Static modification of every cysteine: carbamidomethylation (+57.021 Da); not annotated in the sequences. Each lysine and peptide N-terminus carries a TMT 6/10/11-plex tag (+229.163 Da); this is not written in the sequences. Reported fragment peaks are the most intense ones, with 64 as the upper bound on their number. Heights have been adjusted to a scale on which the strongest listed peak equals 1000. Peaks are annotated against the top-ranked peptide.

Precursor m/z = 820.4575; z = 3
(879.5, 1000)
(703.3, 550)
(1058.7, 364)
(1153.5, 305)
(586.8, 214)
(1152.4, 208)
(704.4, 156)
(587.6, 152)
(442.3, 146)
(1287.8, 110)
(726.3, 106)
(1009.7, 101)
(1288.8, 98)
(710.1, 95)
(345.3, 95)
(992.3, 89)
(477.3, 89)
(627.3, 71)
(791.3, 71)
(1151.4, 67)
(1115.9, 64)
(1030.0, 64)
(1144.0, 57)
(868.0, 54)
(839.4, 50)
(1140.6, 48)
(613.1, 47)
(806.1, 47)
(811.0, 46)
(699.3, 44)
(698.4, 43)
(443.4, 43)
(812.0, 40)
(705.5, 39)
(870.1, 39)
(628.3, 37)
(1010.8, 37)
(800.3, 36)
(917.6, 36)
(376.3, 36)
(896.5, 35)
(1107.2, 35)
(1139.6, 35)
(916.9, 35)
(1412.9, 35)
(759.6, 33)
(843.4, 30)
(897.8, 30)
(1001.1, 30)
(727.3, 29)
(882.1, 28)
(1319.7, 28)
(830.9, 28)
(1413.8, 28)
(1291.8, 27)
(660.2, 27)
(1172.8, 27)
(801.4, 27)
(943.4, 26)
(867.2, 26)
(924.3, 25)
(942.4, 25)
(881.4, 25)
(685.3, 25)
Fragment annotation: 376.3 (y1 +K); 477.3 (y2 +T); 703.3 (y4 +PE); 811.0 (y12++); 924.3 (y14++ +II); 345.3 (b1 +D); 839.4 (b6); 896.5 (b7 +G); 1009.7 (b8 +L); 992.3 (b16++); 586.8 (b9++ or y8++); 726.3 (b5 or y10++); 879.5 (b14++ or b7-NH3); 1287.8 (y9 or b10); 704.4 (y4 isotope); 1010.8 (b8 isotope)
First choice: DGPNIIGLYDVVRDPETK
Probability: 0.99
Monoisotopic mass: 2458.3473 Da
Precursor mass error: +1.4 ppm
Bonds covered: 8 of 17
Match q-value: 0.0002
Protein: non-specific serine/threonine protein kinase (PAPYR_4333, A0ABQ8UPF8)
Position in protein: 107-124
Neutral mass: 2458.351 Da
Order not shown by the fragments: G2-N4, Y9-D14, P15-E16

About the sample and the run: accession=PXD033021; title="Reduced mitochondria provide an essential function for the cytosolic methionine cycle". The sample material stems from Paratrimastix pyriformis. Recorded for this sample: material: cells; tmt channels: differential centrifugation subcellular fractions (LOPIT). Protease for the digest: trypsin. The instrument in this experiment was Orbitrap Fusion; ions were fragmented by CID. Fragment masses are of low resolution, good to about 0.5 m/z.